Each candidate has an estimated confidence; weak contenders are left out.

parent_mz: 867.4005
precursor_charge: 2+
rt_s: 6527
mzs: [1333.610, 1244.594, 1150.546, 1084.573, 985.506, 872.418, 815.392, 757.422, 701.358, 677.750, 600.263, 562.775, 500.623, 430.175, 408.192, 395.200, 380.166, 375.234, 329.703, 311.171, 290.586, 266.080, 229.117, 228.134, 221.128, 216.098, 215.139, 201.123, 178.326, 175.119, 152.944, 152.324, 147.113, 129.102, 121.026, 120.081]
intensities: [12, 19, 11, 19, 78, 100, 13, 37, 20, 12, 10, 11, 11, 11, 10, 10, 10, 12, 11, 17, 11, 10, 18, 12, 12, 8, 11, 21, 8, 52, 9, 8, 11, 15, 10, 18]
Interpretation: VETC(+57.02)C(+57.02)VIGNYYSLR
Reliability: high
Modified residues: carbamidomethylation on C4 and carbamidomethylation on C5 | Chemical formula: C74H116N20O24S2 | Calculated mass: 1732.7913 Da | Precursor mass error: -2.8 ppm | Source protein: Cell division cycle protein 23 homolog (Cdc23, Q8BGZ4) | Position in protein: 331-344 | Species: Mus musculus | Stretches of unproven order: V1-E2, T3-C4, S12-L13
Fragment matches: y1 = 175.119; y3 = 375.234; y5 = 701.358; y6 = 815.392; y7 = 872.418; y8 = 985.506; y9 = 1084.573; y10 = 1244.594; b2 = 229.117; a2 = 201.123

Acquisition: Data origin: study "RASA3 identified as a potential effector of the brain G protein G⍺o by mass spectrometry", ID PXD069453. Sample from Mus musculus. Recorded for this sample: material: whole brain lysate immunoprecipitate; treatment: anti-Gαo IP, GDP; dose: 100 µM nucleotide; extract: gel plug in-gel tryptic digest. Digestion of the proteins employed trypsin. Instrument: Q Exactive Plus, HCD.